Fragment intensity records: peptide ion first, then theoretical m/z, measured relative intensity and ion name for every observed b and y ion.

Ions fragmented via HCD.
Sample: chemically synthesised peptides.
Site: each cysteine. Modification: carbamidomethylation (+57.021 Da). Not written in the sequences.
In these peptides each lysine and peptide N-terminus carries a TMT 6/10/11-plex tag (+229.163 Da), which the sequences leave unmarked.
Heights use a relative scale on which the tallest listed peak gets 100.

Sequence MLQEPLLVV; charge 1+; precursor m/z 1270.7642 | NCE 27
(361.211, 7) b(1)
(474.295, 13) b(2)
(540.376, 8) y(5)
(602.353, 21) b(3)
(669.418, 1) y(6)
(731.396, 100) b(4)
(797.477, 1) y(7)
(828.449, 5) b(5)
(910.561, 2) y(8)
(941.533, 28) b(6)
(1054.617, 59) b(7)
(1153.685, 61) b(8)

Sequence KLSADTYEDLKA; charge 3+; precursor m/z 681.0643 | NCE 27
(294.218, 4) b(1)^2
(350.760, 6) b(2)^2
(394.276, 9) b(3)^2
(429.794, 8) b(4)^2
(447.313, 15) y(2)
(487.308, 100) b(5)^2
(537.832, 23) b(6)^2
(560.397, 29) y(3)
(587.428, 1) b(1)
(619.363, 21) b(7)^2
(683.885, 22) b(8)^2
(741.398, 40) b(9)^2
(797.940, 6) b(10)^2
(804.466, 10) y(5)
(967.530, 4) y(6)
(973.608, 2) b(5)
(1068.578, 13) y(7)
(1074.656, 1) b(6)
(1183.604, 2) y(8)

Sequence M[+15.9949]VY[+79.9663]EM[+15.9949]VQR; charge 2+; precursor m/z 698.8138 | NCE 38
(175.119, 100) y(1)
(303.178, 29) y(2)
(377.206, 19) b(1)
(402.246, 18) y(3)
(476.274, 10) b(2)
(549.281, 6) y(4)
(719.304, 5) b(3)
(848.346, 13) b(4)
(921.354, 3) y(6)
(995.382, 7) b(5)
(1020.422, 6) y(7)

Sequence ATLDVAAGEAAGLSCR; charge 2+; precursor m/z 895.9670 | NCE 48
(175.119, 32) y(1)
(301.207, 57) b(1)
(335.150, 8) y(2)
(402.255, 37) b(2)
(422.182, 7) y(3)
(515.339, 12) b(3)
(535.266, 3) y(4)
(592.287, 5) y(5)
(630.366, 100) b(4)
(663.324, 5) y(6)
(729.434, 27) b(5)
(734.361, 11) y(7)
(800.472, 17) b(6)
(871.509, 5) b(7)
(920.425, 4) y(9)
(928.530, 4) b(8)
(1057.573, 3) b(9)
(1062.500, 4) y(11)
(1161.568, 8) y(12)

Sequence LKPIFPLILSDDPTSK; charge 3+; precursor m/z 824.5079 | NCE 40
(331.208, 4) y(4)^2
(343.254, 6) b(1)
(350.760, 16) b(2)^2
(376.276, 13) y(1)
(399.286, 5) b(3)^2
(455.828, 36) b(4)^2
(463.308, 21) y(2)
(529.362, 100) b(5)^2
(564.355, 13) y(3)
(577.889, 24) b(6)^2
(634.431, 58) b(7)^2
(661.408, 91) y(4)
(690.973, 10) b(8)^2
(700.512, 23) b(2)
(747.515, 1) b(9)^2
(776.435, 12) y(5)
(797.565, 2) b(3)
(891.462, 7) y(6)
(910.649, 13) b(4)
(978.494, 17) y(7)
(1057.717, 20) b(5)
(1091.578, 12) y(8)
(1204.662, 4) y(9)
(1267.854, 6) b(7)
(1380.938, 2) b(8)
(1414.799, 2) y(11)

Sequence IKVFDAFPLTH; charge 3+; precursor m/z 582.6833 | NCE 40
(156.077, 67) y(1)
(257.124, 22) y(2)
(343.254, 5) b(1)
(350.760, 7) b(2)^2
(400.294, 8) b(3)^2
(467.261, 5) y(4)
(473.828, 5) b(4)^2
(531.342, 100) b(5)^2
(566.860, 71) b(6)^2
(640.394, 51) b(7)^2
(688.921, 5) b(8)^2
(700.512, 3) b(2)
(745.463, 1) b(9)^2
(799.581, 2) b(3)
(946.649, 1) b(4)
(1061.676, 9) b(5)
(1132.713, 6) b(6)
(1279.781, 6) b(7)

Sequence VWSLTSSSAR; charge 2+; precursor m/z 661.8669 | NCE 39
(175.119, 74) y(1)
(246.156, 9) y(2)
(329.239, 100) b(1)
(333.188, 8) y(3)
(420.220, 9) y(4)
(507.252, 10) y(5)
(515.318, 21) b(2)
(602.350, 32) b(3)
(608.300, 14) y(6)
(715.434, 26) b(4)
(721.384, 9) y(7)
(808.416, 27) y(8)
(816.482, 13) b(5)
(903.514, 7) b(6)
(990.546, 4) b(7)
(994.495, 48) y(9)
(1077.578, 4) b(8)
(1148.615, 9) b(9)

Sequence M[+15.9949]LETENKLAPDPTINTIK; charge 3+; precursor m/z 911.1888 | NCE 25
(376.276, 10) y(1)
(377.206, 1) b(1)
(508.321, 2) y(7)^2
(590.407, 2) y(3)
(614.361, 5) y(9)^2
(619.332, 3) b(3)
(649.880, 3) y(10)^2
(660.865, 3) b(7)^2
(704.450, 5) y(4)
(717.407, 14) b(8)^2
(752.926, 46) b(9)^2
(817.534, 1) y(5)
(858.966, 100) b(11)^2
(942.072, 4) y(13)^2
(1006.593, 1) y(14)^2
(1015.635, 65) y(7)
(1057.117, 6) y(15)^2
(1121.638, 2) y(16)^2
(1130.662, 2) y(8)
(1178.180, 2) y(17)^2
(1178.645, 6) b(17)^2
(1227.715, 23) y(9)
(1298.752, 5) y(10)
(1504.844, 2) b(9)

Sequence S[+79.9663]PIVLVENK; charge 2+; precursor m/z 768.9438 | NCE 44
(376.276, 92) y(1)
(397.169, 100) b(1)
(490.319, 98) y(2)
(607.305, 9) b(3)
(619.361, 74) y(3)
(706.374, 9) b(4)
(718.430, 53) y(4)
(819.458, 14) b(5)
(831.514, 42) y(5)
(930.582, 25) y(6)
(1043.666, 6) y(7)
(1140.719, 17) y(8)